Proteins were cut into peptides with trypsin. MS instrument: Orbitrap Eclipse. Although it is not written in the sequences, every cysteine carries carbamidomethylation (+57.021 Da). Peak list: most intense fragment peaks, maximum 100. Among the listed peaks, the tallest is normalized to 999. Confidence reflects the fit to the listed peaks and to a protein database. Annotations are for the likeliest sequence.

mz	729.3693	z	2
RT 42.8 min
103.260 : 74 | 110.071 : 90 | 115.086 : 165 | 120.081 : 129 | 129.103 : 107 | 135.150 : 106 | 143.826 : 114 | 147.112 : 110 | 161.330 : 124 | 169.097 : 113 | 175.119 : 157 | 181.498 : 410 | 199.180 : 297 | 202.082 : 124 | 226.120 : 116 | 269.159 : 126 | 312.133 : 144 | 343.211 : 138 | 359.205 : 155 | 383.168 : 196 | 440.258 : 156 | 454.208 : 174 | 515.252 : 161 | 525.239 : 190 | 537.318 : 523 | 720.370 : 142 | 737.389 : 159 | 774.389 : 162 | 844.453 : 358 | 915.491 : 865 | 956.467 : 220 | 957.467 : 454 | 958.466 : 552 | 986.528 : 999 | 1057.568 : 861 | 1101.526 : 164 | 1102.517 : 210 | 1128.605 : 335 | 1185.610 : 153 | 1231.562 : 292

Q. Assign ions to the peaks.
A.
175.12	y1 +R
359.21	y3 +SP
844.45	y8
915.49	y9 +A
986.53	y10 +A
1057.57	y11 +A
1128.61	y12 +A
312.13	b5-H2O
383.17	b6-H2O
454.21	b7-H2O
525.24	b8-H2O
720.37	precursor-H2O++
202.08	internal-SGG

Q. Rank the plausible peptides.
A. GASGGAAAADSGLLSPR (99%)

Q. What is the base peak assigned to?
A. At m/z 986.528: y10, corresponding to the last 10 residues (AADSGLLSPR), charge 1+.

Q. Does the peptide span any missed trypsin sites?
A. None present.